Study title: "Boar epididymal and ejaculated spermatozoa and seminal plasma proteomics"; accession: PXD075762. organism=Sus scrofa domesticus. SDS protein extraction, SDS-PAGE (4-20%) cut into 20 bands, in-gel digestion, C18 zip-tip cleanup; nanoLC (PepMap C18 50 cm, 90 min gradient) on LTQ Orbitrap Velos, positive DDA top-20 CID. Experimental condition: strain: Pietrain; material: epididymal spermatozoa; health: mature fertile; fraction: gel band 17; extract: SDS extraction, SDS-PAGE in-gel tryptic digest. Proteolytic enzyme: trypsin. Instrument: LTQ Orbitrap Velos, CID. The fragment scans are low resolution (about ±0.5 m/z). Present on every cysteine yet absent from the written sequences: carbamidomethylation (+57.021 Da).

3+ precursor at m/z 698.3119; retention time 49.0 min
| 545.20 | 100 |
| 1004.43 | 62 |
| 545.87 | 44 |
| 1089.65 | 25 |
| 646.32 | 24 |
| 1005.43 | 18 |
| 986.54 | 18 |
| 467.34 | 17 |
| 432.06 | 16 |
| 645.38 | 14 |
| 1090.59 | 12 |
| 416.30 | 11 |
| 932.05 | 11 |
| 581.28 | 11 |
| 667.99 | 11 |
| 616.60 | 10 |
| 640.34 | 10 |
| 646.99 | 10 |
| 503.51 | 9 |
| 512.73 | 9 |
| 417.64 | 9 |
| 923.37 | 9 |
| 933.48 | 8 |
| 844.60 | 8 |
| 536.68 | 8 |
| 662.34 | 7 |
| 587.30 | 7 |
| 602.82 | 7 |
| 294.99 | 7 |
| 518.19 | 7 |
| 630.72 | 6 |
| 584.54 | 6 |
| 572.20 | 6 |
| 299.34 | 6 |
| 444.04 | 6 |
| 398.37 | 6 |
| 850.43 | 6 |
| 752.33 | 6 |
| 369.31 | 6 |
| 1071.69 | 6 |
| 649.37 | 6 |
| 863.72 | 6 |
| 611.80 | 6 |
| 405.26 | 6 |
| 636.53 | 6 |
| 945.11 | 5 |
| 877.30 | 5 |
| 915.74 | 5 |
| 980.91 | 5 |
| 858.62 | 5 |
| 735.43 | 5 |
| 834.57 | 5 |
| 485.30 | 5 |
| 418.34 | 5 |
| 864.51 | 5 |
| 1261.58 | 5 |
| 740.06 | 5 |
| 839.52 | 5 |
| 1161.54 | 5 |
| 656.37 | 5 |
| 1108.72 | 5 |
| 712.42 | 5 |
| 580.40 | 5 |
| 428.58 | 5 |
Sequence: M[Oxidation]AADLSQEAAPCWTGAGQGR
Assignment confidence: very likely, 90%
Molecular formula: C85H133N27O31S2 | Mass error: +1.7 ppm | Bonds covered: 7 of 19 | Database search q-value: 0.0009
Peak annotations:
405.26  b(4)
467.34  b(9)++
518.19  b(5)
545.20  y(6) or y(10)++
587.30  b(6)-H2O
616.60  y(12)++
646.32  y(7)
933.48  b(9)
986.54  b(10)-H2O
1004.43  b(10)
1005.43  b(10) iso1
1089.65  y(10)
1090.59  y(10) iso1
1261.58  b(12)